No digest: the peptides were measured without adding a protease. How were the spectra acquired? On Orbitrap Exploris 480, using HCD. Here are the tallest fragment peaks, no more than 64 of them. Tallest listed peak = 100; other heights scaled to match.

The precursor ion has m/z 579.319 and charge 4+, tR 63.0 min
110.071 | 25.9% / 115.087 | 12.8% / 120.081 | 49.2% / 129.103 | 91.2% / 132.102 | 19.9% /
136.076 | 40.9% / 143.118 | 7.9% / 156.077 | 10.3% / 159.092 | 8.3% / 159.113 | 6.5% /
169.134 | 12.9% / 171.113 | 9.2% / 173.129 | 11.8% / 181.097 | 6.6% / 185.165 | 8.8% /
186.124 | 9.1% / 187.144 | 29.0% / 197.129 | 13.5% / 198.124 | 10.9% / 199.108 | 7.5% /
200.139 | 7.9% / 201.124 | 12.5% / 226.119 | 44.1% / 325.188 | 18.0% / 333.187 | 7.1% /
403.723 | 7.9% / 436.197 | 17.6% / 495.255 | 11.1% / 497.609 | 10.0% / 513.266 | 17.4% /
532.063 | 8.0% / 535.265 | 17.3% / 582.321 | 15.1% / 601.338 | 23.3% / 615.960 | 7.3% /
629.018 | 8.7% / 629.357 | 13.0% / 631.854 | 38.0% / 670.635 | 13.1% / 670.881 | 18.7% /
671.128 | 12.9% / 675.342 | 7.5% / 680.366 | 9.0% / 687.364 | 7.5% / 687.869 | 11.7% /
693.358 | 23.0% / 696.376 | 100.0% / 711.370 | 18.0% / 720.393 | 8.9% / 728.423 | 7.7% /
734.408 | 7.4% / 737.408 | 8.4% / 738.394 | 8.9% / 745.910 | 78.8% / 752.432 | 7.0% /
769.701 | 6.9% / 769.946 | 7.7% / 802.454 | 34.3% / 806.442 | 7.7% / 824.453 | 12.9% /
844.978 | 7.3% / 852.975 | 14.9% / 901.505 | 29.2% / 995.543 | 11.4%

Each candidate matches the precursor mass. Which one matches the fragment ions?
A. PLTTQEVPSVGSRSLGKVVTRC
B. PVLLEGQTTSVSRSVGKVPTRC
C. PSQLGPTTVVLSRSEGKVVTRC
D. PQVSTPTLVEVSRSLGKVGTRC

Answer: D (PQVSTPTLVEVSRSLGKVGTRC).

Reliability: 99%
Peak labels: 143.118 is int(LG-CO), 171.113 is int(LG), 173.129 is int(SL-CO), 181.097 is int(TP-H2O), 186.124 is int(GK), 198.124 is a2, 199.108 is int(TP), 201.124 is int(SL), 226.119 is b2, 325.188 is b3, 436.197 is y4, 495.255 is b5-H2O, 497.609 is y14+++, 513.266 is b5, 535.265 is y5, 582.321 is y11++, 601.338 is y17+++, 631.854 is y12++, 687.364 is y13-H2O++, 687.869 is y13-NH3++, 693.358 is b7-H2O, 696.376 is y13++, 711.370 is b7, 745.910 is y14++, 802.454 is y15++, 806.442 is b8-H2O, 824.453 is b8, 852.975 is y16++, 901.505 is y17++, 995.543 is y19++